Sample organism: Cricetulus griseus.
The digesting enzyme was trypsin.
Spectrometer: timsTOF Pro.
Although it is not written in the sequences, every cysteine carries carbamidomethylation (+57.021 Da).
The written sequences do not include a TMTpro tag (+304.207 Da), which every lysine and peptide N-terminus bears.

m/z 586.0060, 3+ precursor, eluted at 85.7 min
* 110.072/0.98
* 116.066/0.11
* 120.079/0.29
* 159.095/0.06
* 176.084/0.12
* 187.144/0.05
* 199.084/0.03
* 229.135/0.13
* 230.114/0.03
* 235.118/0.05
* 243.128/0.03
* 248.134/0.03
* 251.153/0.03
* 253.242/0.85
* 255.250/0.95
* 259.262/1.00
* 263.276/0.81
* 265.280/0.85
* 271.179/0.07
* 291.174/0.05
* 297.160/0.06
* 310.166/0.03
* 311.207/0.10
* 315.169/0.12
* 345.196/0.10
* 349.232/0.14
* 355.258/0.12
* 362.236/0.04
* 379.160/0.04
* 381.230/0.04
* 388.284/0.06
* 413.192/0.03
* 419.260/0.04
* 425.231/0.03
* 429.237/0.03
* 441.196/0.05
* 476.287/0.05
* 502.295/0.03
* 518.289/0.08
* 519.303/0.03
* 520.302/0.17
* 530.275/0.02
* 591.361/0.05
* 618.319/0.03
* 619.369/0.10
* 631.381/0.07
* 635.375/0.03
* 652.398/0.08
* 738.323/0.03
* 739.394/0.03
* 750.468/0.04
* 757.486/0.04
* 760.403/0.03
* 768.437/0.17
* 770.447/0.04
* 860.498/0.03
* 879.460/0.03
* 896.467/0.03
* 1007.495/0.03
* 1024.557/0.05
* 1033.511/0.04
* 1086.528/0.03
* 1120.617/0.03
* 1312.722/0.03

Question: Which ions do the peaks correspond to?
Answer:
110.07  immonium H
271.18  y2-NH3
419.26  b1
502.30  b2-H2O
518.29  y4
520.30  b2
619.37  b3
631.38  y5
768.44  y6
879.46  y7-NH3
1024.56  y8
1120.62  y9-NH3

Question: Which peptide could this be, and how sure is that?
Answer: NTVLQQHLETLR
Match probability: 0.99

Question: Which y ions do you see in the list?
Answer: y4, y5, y6 and y8.

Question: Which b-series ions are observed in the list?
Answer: b1, b2 and b3.